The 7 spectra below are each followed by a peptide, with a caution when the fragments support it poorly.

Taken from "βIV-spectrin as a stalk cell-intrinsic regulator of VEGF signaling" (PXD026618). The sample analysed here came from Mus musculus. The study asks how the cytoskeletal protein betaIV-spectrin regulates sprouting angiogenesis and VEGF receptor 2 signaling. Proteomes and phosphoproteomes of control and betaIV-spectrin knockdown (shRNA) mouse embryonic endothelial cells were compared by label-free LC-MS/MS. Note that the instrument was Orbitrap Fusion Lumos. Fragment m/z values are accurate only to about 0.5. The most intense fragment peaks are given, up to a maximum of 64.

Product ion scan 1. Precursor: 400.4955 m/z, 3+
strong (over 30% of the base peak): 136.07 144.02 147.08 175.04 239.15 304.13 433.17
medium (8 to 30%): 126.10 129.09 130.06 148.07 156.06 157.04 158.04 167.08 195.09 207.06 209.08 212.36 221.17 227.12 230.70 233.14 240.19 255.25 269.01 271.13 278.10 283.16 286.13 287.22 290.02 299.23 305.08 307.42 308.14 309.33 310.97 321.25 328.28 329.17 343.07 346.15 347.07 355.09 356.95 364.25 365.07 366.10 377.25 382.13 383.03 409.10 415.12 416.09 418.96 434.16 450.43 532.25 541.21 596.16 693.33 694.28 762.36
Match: TTHS(ph)PYEER
Chance of being right: 0.70
Other possibilities: TT(ph)HSPYEER (prob. 0.15); T(ph)THSPYEER (prob. 0.10)
The peaks do not settle the modification site.
Marked peaks (top candidate): {"175.04": "y1", "304.13": "y2", "433.17": "y3", "596.16": "y4", "693.33": "y5", "157.04": "y1-18", "158.04": "y1-17", "286.13": "y2-18", "415.12": "y3-18", "762.36": "y6-98", "136.07": "Y immonium", "434.16": "y3 isotope", "694.28": "y5 isotope"}

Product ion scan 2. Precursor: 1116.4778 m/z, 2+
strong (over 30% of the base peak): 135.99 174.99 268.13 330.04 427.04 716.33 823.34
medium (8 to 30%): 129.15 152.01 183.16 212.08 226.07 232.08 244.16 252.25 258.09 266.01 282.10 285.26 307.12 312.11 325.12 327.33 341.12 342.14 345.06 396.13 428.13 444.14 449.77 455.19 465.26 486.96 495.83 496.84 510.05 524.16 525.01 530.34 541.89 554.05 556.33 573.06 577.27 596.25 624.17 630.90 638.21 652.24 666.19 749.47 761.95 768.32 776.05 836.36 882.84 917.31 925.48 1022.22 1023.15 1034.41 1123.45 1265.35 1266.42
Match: S(ph)QSGILDGEAATWSATGEESR
Chance of being right: 0.60
Other possibilities: SQS(ph)GILDGEAATWSATGEESR (prob. 0.35)
The peaks do not settle the modification site.
Marked peaks (top candidate): {"174.99": "y1", "577.27": "y5", "836.36": "y8", "1022.22": "y9", "1123.45": "y10", "1265.35": "y12", "925.48": "y18^2+", "666.19": "b6", "342.14": "b4-98", "455.19": "b5-98", "268.13": "a2", "525.01": "a5", "638.21": "a6", "1023.15": "y9 isotope", "1266.42": "y12 isotope"}

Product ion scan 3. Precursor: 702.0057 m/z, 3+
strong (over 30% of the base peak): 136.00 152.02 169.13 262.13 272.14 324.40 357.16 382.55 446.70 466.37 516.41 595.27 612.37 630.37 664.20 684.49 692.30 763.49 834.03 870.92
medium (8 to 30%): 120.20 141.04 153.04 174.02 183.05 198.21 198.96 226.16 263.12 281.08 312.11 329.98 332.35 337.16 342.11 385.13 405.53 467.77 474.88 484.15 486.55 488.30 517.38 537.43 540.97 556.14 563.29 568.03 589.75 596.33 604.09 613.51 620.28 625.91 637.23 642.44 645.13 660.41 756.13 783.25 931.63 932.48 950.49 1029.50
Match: unassigned

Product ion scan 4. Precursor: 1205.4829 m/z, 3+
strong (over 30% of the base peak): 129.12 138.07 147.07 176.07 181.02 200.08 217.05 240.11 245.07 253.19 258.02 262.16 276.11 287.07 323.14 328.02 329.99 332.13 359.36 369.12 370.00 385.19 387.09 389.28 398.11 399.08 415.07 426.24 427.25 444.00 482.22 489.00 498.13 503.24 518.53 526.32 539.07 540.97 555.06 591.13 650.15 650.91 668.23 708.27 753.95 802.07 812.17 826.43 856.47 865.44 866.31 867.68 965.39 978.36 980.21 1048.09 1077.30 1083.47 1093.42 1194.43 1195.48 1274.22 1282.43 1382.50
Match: EQT(ph)GQMADHLEGLS(ph)SDDEETSTDITNFNLEK
Chance of being right: 0.25
Other possibilities: EQT(ph)GQMADHLEGLSS(ph)DDEETSTDITNFNLEK (prob. 0.20); EQTGQMADHLEGLS(ph)S(ph)DDEETSTDITNFNLEK (prob. 0.15); EQT(ph)GQMADHLEGLSSDDEETS(ph)TDITNFNLEK (prob. 0.05)
The peaks do not settle the modification site.
Marked peaks (top candidate): {"147.07": "y1", "276.11": "y2", "389.28": "y3", "503.24": "y4", "650.15": "y5", "865.44": "y7", "978.36": "y8", "1093.42": "y9", "1194.43": "y10", "1382.50": "y12", "258.02": "b2", "398.11": "b4-98", "866.31": "y7 isotope", "1195.48": "y10 isotope"}

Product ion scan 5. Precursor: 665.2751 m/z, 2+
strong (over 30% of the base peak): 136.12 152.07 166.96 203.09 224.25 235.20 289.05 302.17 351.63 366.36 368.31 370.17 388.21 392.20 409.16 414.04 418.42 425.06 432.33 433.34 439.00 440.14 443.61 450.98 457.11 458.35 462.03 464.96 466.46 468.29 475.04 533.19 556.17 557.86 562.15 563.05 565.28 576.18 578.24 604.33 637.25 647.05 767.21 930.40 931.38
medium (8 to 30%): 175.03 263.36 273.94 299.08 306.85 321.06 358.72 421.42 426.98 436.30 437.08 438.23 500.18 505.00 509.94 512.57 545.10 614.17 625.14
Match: SDVYYFS(ph)PSGK
Chance of being right: 0.90
Other possibilities: SDVYYFSPS(ph)GK (prob. 0.10)
The peaks do not settle the modification site.
Marked peaks (top candidate): {"388.21": "y4", "351.63": "y6^2+", "433.34": "y7^2+", "203.09": "b2", "302.17": "b3", "604.33": "y6-98", "930.40": "y8-98", "175.03": "a2", "437.08": "a4", "136.12": "Y immonium", "931.38": "y8-98 isotope"}

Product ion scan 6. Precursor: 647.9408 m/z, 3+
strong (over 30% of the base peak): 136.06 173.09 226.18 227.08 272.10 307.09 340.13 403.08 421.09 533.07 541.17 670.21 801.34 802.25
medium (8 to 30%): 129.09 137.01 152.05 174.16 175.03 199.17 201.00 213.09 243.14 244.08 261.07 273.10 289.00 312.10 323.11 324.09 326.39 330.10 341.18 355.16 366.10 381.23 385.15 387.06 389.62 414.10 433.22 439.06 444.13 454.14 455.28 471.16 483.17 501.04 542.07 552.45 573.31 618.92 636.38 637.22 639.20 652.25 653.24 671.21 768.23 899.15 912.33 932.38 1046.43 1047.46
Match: SLENEPQNMMESLS(ph)PR
Chance of being right: 0.99
Other possibilities: none found
Marked peaks: {"175.03": "y1", "272.10": "y2", "439.06": "y3", "639.20": "y5", "768.23": "y6", "201.00": "b2", "330.10": "b3", "444.13": "b4", "670.21": "b6", "912.33": "b8", "421.09": "y3-18", "454.14": "y4-98", "541.17": "y5-98", "801.34": "y7-98", "932.38": "y8-98", "1046.43": "y9-98", "312.10": "b3-18", "173.09": "a2", "652.25": "b6-18 or b11^2+", "542.07": "y5-98 isotope", "671.21": "b6 isotope", "802.25": "y7-98 isotope", "1047.46": "y9-98 isotope"}

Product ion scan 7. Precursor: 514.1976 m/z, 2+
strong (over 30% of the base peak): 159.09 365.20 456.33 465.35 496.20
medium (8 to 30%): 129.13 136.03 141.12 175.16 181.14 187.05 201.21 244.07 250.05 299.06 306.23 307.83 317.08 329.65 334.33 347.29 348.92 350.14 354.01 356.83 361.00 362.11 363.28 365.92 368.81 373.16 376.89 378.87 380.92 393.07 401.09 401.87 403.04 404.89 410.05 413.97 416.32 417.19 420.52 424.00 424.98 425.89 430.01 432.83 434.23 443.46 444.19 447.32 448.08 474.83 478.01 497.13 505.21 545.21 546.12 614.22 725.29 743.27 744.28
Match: DAES(ph)PSWR
Chance of being right: 0.98
Other possibilities: none found
Marked peaks: {"175.16": "y1", "361.00": "y2", "448.08": "y3", "545.21": "y4", "187.05": "b2", "614.22": "y5-98", "743.27": "y6-98", "465.35": "parent-98^2+", "505.21": "parent-18^2+", "546.12": "y4 isotope", "744.28": "y6-98 isotope"}